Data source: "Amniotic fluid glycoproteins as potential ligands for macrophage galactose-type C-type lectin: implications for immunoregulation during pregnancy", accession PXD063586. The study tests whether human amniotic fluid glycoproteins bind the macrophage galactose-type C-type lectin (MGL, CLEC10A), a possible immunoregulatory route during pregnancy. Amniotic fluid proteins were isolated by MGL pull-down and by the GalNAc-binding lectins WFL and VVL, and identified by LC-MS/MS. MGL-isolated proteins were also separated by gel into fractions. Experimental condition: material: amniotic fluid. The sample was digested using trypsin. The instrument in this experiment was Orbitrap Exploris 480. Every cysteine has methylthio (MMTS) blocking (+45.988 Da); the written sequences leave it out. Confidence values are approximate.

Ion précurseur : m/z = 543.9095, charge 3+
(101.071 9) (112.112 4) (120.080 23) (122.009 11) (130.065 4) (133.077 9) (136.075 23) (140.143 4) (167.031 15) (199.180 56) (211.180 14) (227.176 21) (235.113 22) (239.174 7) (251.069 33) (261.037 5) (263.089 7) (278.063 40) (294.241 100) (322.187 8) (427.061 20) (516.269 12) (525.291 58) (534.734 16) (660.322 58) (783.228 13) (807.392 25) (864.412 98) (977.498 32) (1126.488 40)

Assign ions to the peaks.
ion	m/z
y_2	322.187
y_4	516.269
y_6	660.322
y_7	807.392
y_8	864.412
y_9	977.498
y_10	1126.488
b_2	227.176
a_2	199.180
internal-LC	263.089
internal-CQ	278.063
internal-CQC	427.061
imm Q	101.071
imm F	120.080

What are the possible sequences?
1. LLCQCLGFGSGHFR (prob. 0.99)

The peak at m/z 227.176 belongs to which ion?
m/z 227.176 is labelled b_2, which refers to the first 2 residues (LL), charge 1+.

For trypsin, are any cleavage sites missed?
Missed sites: 0.

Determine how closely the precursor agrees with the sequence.
With a calculated m/z of 543.9101, the error comes to -1.1 ppm.

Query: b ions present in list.
b2.